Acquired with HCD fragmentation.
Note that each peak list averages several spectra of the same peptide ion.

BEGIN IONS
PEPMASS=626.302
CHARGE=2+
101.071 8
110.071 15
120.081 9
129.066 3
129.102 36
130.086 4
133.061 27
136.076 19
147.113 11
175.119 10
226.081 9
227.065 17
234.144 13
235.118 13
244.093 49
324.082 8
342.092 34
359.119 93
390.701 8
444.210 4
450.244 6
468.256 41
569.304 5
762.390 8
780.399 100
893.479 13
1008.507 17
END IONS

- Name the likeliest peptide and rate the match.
  1) DQDLPNTPHSK - very high, 99%

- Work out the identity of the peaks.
    101.071 imm Q
  110.071 imm H
  129.102 y1-H2O
  130.086 y1-NH3
  147.113 y1
  226.081 b2-H2O
  227.065 b2-NH3
  234.144 y2
  235.118 internal-PH
  244.093 b2
  342.092 b3-NH3
  359.119 b3
  390.701 y7++
  450.244 y4-H2O
  468.256 y4
  569.304 y5
  762.390 y7-H2O
  780.399 y7
  893.479 y8
  1008.507 y9

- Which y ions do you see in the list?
  y1, y2, y4, y5, y7, y8 and y9.